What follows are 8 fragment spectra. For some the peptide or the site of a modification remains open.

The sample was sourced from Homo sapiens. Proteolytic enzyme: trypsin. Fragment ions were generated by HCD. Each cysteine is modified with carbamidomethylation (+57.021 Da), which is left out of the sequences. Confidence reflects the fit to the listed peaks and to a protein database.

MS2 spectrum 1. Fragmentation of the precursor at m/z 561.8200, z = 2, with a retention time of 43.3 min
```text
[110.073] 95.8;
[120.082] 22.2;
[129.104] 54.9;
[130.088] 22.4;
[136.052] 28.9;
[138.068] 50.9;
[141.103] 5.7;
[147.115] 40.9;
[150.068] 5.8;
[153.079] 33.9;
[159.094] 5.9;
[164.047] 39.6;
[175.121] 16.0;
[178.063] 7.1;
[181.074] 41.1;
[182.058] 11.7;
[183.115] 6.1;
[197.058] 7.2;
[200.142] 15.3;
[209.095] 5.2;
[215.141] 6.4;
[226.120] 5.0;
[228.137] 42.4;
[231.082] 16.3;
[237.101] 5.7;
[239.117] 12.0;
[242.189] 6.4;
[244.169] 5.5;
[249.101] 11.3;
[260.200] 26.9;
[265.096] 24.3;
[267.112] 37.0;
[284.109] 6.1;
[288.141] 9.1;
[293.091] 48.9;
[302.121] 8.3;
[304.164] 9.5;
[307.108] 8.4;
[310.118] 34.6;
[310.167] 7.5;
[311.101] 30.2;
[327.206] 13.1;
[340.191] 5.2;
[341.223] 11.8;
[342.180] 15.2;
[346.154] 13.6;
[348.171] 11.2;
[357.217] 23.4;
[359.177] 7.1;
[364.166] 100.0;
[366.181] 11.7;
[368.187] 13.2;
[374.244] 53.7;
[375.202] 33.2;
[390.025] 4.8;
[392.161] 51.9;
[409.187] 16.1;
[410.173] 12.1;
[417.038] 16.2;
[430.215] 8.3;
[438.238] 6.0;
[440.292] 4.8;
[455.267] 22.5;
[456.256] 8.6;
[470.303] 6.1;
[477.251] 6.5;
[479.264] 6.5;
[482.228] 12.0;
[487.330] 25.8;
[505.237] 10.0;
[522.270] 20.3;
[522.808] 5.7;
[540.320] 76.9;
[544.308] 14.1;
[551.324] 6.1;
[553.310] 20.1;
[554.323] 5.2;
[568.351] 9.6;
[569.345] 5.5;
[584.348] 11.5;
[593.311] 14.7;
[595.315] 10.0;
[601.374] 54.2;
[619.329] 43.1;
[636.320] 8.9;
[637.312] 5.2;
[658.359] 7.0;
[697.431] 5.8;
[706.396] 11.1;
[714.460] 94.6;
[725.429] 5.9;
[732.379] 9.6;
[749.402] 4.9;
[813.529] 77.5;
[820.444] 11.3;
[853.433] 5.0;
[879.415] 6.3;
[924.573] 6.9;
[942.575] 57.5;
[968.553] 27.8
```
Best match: (carb)-HEVININLK
Chance of being right: 99%
Also possible: none close
Peak annotations: imm(H) (110.073) | y6 (714.460) | y7 (813.529) | y8 (942.575) | y1-H2O (129.104) | y5 (601.374) | y3 (374.244) | internal IN (228.137) | b1 (181.074) | y1 (147.115) | b2 (310.118) | a1 (153.079) | b6^2 (375.202) | y2 (260.200) | y4 (487.330) | y3-NH3 (357.217) | internal ININ (455.267) | y1-NH3 (130.088) | b4 (522.270) | p-NH3^2 (553.310) | b3 (409.187) | internal IN-CO (200.142) | internal NIN (342.180) | internal VIN (327.206) | internal INI (341.223) | y5-NH3 (584.348) | b6-NH3 (732.379) | b5 (636.320) | y2-H2O (242.189) | y4-NH3 (470.303) | y6-NH3 (697.431) | y4^2 (244.169) | b6 (749.402) | internal VINI (440.292)

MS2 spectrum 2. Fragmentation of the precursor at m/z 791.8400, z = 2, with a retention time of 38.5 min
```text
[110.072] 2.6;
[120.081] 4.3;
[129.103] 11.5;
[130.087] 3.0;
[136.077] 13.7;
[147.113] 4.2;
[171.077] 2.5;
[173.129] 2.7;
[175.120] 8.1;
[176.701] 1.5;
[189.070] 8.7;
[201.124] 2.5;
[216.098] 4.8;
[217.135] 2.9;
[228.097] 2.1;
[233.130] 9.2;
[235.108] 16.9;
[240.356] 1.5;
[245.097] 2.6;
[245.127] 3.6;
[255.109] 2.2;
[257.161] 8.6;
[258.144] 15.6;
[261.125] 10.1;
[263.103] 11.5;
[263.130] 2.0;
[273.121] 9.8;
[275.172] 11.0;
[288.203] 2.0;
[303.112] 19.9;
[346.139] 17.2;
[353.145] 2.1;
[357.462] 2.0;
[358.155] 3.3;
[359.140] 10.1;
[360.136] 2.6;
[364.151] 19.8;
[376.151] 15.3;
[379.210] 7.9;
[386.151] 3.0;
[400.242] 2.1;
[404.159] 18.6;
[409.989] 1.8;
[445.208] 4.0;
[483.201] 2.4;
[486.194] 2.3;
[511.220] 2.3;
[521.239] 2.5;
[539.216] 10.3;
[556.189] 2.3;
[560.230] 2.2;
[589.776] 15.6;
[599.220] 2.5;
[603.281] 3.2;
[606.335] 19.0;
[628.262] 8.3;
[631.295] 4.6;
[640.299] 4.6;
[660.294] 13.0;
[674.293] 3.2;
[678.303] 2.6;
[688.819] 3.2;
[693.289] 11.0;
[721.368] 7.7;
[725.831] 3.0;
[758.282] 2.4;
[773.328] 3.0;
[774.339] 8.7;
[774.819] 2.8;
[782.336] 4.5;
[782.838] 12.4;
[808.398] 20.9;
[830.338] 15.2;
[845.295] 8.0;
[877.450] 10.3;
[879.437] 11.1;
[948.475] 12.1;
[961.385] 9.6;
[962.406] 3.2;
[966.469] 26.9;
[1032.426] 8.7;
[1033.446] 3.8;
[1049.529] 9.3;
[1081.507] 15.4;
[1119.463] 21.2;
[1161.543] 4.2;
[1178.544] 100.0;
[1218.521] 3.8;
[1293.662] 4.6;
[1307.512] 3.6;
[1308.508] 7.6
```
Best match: MGNTPDSASDNLGFR isolated at M+1
Chance of being right: 90%
Also possible: none close
Peak annotations: y11 (1178.544) | y9 (966.469) | y7 (808.398) | b3 (303.112) | y5 (606.335) | b4 (404.159) | y11^2 (589.776) | y10 (1081.507) | p-NH3^2 (782.838) | y8 (879.437) | internal GNT (273.121) | b2 (189.070) | y1 (175.120) | y3 (379.210) | y6 (721.368) | internal NT (216.098) | y12^2 (640.299) | y12-H2O^2 (631.295) | p-H2O^2 (782.336) | imm(F) (120.081) | y13-NH3^2 (688.819) | y14^2 (725.831) | b4-H2O (386.151) | b6-NH3 (599.220) | b5-H2O (483.201) | internal GNT-H2O (255.109)
Apparently also in the isolation window: DFTVSAMHGDMDQK [z=2] - y1 (147.113) | b2 (263.103) | y2 (275.172) | b3 (364.151) | y4 (521.239) | y6 (693.289) | y8 (961.385) | y9 (1032.426) | y10 (1119.463) | y11 (1218.521) | b12 (1307.512)

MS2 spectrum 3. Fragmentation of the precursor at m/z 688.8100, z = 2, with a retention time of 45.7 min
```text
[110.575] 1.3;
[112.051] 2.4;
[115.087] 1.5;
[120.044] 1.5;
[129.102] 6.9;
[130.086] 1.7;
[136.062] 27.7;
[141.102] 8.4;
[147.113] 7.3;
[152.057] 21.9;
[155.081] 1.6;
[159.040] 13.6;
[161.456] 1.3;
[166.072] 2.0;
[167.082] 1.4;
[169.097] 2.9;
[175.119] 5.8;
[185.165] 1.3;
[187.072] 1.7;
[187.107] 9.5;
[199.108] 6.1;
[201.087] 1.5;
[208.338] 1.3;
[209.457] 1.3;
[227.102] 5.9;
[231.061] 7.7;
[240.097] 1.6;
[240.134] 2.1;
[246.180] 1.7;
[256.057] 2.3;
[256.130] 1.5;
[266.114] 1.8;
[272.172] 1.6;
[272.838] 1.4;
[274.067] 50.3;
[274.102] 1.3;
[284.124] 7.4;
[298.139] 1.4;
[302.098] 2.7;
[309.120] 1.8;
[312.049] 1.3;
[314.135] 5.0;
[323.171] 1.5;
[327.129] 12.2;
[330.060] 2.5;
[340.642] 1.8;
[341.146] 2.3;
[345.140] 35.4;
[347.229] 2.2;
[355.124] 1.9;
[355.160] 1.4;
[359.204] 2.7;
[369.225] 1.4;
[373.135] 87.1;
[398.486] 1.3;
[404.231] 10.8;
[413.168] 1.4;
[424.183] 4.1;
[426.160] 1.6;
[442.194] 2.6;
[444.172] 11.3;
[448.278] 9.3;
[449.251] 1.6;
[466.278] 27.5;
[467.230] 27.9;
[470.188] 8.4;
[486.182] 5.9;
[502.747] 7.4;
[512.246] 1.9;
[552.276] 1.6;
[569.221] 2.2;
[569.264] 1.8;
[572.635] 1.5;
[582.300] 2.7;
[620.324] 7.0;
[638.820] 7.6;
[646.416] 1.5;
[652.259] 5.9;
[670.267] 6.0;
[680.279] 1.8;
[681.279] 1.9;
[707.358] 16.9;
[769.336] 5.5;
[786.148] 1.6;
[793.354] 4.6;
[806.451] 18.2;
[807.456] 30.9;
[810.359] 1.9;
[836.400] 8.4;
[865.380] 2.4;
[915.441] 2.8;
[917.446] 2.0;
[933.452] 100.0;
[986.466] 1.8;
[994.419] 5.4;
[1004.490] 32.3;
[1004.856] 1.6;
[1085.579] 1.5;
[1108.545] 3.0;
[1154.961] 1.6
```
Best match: (carb)-DDVAPESGDTTVK
Chance of being right: 99%
Also possible: none close
Peak annotations: y9 (933.452) | b3 (373.135) | b2 (274.067) | a3 (345.140) | y10 (1004.490) | y9^2 (467.230) | y7 (707.358) | b1 (159.040) | b4 (444.172) | y4 (448.278) | y8 (836.400) | internal AP-CO (141.102) | y10^2 (502.747) | y1 (147.113) | y6 (620.324) | y1-H2O (129.102) | internal PE-CO (199.108) | b6 (670.267) | b6-H2O (652.259) | internal PE (227.102) | internal PESGD (486.182) | internal PES (314.135) | internal AP (169.097) | y9-H2O (915.441) | b2-H2O (256.057) | y3 (347.229) | b3-H2O (355.124) | y1-NH3 (130.086) | y2 (246.180) | b4-H2O (426.160) | internal APE (298.139) | internal ESG (274.102)

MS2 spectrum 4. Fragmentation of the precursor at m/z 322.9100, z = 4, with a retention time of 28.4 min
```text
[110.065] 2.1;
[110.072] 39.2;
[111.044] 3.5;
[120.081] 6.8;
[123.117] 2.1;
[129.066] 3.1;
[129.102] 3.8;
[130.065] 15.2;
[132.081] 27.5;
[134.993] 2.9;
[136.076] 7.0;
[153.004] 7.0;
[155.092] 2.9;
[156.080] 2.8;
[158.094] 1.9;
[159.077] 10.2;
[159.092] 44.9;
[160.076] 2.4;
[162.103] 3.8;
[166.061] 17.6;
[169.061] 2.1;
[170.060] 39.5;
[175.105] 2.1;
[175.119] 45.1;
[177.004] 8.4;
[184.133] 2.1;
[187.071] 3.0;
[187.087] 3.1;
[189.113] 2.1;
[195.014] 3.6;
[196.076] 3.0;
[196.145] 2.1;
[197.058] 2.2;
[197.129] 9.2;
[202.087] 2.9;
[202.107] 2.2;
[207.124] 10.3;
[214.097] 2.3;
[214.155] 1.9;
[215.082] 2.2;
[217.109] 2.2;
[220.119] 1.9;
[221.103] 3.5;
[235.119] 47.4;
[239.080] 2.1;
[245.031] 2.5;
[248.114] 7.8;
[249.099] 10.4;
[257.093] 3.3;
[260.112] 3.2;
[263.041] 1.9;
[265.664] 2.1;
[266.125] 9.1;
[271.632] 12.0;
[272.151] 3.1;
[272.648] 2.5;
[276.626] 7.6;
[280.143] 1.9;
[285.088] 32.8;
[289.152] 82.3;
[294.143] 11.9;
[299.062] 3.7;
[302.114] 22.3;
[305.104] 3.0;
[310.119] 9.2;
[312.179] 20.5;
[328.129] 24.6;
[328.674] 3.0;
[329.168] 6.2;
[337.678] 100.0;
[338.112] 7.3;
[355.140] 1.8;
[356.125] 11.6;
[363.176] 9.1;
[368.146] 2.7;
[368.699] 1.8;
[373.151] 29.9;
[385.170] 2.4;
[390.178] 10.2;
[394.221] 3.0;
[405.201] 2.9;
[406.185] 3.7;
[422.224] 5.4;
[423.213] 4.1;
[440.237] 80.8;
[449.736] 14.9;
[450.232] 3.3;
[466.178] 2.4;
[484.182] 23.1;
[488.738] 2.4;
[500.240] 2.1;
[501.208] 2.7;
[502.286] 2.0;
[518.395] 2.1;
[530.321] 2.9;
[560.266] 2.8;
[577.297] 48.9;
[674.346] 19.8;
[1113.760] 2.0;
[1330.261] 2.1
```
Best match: WDAQ(deam)IPHQHR
Chance of being right: 60%
Also possible: WDAQIPHQHR isolated at M+1 (35%)
Peak annotations (best match): y5^2 (337.678) | y4^2 (289.152) | y3 (440.237) | y4 (577.297) | internal PH (235.119) | y1 (175.119) | imm(W) (159.092) | imm(H) (110.072) | b3 (373.151) | b4-H2O (484.182) | b2 (302.114) | y2 (312.179) | y5 (674.346) | internal PH-CO (207.124) | internal DA-CO (159.077) | internal HQ (266.125) | internal PHQ (363.176) | y5-NH3^2 (329.168) | y3-H2O (422.224) | y3-NH3 (423.213) | y7-NH3^2 (450.232) | internal DA (187.071) | y6^2 (394.221) | y4-NH3 (560.266) | internal PHQH (500.240) | y1-NH3 (158.094) | b3-H2O (355.140)

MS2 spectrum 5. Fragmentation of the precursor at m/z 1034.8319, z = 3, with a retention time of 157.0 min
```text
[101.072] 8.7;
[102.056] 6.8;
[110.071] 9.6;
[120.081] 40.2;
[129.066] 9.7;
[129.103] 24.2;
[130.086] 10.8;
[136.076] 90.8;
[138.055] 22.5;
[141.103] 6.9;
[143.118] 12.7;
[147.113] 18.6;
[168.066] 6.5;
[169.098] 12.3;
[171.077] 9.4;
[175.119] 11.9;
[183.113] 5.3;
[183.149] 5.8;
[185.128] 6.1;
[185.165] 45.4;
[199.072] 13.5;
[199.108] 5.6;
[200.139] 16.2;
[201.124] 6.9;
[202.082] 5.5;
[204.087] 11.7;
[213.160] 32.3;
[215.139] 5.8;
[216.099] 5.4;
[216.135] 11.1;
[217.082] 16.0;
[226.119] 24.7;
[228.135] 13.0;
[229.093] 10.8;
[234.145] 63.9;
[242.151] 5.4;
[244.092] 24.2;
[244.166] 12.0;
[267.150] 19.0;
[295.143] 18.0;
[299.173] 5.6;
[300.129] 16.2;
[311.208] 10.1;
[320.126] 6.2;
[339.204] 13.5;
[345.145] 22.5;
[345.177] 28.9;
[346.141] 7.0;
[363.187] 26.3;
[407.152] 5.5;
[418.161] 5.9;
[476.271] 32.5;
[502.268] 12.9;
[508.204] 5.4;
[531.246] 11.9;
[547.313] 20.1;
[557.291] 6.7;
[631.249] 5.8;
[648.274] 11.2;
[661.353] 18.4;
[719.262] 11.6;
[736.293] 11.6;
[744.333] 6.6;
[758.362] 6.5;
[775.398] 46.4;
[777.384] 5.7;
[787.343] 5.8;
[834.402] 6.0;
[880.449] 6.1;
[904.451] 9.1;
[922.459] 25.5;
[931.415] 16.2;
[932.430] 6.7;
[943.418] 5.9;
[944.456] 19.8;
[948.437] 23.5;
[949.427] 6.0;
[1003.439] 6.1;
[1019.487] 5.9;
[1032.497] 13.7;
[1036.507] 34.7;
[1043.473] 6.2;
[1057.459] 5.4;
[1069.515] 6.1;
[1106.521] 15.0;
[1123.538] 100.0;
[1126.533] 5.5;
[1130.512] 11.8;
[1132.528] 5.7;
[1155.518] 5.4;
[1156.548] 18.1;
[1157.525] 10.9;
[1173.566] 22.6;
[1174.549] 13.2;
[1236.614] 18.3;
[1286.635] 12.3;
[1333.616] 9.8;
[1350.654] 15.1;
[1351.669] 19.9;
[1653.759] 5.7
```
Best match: VITN(deam)QYNNPAGLYSSENISNFNNALESK
Chance of being right: 65%
Also possible: VITNQ(deam)YNNPAGLYSSENISNFNNALESK (30%)
Peak annotations (best match): y10 (1123.538) | imm(Y) (136.076) | y2 (234.145) | y7 (775.398) | a2 (185.165) | imm(F) (120.081) | y9 (1036.507) | y4 (476.271) | b2 (213.160) | y3-H2O (345.177) | y3 (363.187) | y8 (922.459) | internal PAG (226.119) | internal N(deam)Q (244.092) | y1-H2O (129.103) | b8 (948.437) | b11 (1173.566) | y5 (547.313) | y12+i (1351.669) | y1 (147.113) | y6 (661.353) | y11 (1236.614) | b11-NH3 (1156.548) | internal NNA (300.129) | b8-NH3 (931.415) | internal NI-CO (200.139) | internal TN(deam) (217.082) | y12 (1350.654) | y10-NH3 (1106.521) | internal TN(deam)-H2O (199.072) | internal PAGL (339.204) | internal NI (228.135) | internal PAGLY (502.268) | internal PA (169.098) | b12 (1286.635) | y2-H2O (216.135) | y1-NH3 (130.086) | internal NN (229.093) | y12-NH3 (1333.616) | internal AG (129.066) | y8-H2O (904.451) | imm(Q) (101.072) | internal PA-CO (141.103) | internal IS (201.124) | imm(E) (102.056) | b5 (557.291) | y7-NH3 (758.362) | y20-NH3^2 (1069.515) | internal AL (185.128) | b7 (834.402) | y9-NH3 (1019.487) | internal IT (215.139) | y15 (1653.759) | internal NAL (299.173) | y21-NH3^2 (1126.533) | internal SN (202.082) | internal AGL (242.151) | internal TN(deam)QY (508.204) | internal N(deam)Q-CO (216.099) | internal IS-H2O (183.113)

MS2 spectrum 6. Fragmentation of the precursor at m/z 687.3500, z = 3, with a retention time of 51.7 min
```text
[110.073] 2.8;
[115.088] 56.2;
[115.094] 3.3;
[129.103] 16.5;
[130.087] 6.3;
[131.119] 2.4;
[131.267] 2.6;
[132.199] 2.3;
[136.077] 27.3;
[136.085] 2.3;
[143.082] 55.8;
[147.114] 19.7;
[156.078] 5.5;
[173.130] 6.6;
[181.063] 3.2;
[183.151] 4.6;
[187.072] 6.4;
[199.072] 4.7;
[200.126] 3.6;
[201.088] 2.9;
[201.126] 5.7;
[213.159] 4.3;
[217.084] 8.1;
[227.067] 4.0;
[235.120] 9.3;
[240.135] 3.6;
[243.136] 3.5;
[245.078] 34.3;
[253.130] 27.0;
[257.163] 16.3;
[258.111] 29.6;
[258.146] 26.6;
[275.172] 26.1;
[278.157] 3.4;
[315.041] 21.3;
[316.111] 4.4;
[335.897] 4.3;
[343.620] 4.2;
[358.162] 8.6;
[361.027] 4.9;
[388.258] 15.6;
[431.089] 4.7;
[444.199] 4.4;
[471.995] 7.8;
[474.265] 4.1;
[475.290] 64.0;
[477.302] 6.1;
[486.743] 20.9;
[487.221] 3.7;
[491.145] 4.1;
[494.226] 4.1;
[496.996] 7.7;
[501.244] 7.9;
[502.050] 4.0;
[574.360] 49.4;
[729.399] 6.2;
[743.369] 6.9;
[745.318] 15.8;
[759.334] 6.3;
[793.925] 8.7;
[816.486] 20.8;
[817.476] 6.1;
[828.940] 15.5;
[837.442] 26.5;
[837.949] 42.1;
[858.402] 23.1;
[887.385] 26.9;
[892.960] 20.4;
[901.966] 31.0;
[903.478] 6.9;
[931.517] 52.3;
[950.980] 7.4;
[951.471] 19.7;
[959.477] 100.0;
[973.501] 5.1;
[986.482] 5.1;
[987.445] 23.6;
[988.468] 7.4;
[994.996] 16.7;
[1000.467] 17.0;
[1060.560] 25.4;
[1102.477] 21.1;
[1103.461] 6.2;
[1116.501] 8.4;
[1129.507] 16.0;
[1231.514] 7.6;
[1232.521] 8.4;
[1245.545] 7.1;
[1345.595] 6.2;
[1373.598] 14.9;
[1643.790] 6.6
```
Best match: AAEDRSKQLEDELVSLQK isolated at M+1
Chance of being right: 90%
Also possible: none close
Peak annotations: y4 (475.290) | a2 (115.088) | b2 (143.082) | y8 (931.517) | y5 (574.360) | y2-NH3 (258.146) | y2 (275.172) | y9 (1060.560) | y7 (816.486) | b16^2 (892.960) | y1 (147.114) | y1-H2O (129.103) | y2-H2O (257.163) | y3 (388.258) | internal LED (358.162) | b13^2 (743.369) | y1-NH3 (130.087)

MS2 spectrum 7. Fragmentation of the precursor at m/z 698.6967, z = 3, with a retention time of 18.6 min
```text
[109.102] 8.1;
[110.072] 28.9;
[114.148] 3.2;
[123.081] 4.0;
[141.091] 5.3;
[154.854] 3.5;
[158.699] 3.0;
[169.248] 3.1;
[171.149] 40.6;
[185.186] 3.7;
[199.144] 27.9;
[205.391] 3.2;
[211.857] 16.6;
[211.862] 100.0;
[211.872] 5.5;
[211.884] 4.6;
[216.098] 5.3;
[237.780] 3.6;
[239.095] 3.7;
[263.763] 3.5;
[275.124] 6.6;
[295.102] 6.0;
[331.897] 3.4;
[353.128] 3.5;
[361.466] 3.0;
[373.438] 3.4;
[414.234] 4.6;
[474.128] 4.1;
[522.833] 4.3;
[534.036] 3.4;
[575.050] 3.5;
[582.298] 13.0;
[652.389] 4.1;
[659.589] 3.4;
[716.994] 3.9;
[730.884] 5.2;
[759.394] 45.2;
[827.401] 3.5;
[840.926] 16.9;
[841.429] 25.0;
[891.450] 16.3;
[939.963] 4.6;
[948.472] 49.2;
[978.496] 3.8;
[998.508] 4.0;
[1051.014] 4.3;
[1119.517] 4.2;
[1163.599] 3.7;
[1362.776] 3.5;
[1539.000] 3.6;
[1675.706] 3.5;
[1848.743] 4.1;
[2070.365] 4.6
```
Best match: VVNTYGPQTRPEGIPGSGHK
Chance of being right: 90%
Also possible: none close
Peak annotations: y18^2 (948.472) | y15^2 (759.394) | a2 (171.149) | imm(H) (110.072) | b2 (199.144) | y16^2+i (841.429) | y16^2 (840.926) | y17^2 (891.450) | y6 (582.298) | internal NT (216.098) | y14^2 (730.884) | y18-NH3^2 (939.963) | b4 (414.234) | y10 (978.496)

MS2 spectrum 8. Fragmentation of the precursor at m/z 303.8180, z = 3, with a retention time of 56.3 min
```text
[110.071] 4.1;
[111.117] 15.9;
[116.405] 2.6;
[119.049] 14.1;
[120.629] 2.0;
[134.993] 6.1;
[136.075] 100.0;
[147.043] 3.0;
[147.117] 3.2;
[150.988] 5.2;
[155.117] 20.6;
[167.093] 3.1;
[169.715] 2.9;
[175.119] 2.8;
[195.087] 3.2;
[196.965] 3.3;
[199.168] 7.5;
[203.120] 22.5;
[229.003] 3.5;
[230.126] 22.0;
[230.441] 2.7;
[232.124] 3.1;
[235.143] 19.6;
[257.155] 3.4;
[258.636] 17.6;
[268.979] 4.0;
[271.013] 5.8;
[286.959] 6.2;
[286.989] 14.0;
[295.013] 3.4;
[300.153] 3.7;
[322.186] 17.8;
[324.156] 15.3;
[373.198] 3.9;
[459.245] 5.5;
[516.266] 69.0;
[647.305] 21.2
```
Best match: YVMGHFR
Chance of being right: 99%
Also possible: none close
Peak annotations: imm(Y) (136.075) | y4 (516.266) | y3^2 (230.126) | y5 (647.305) | a2 (235.143) | y2 (322.186) | y4^2 (258.636) | y5^2 (324.156) | y3 (459.245) | imm(H) (110.071) | internal GH (195.087) | internal GH-CO (167.093) | y1 (175.119)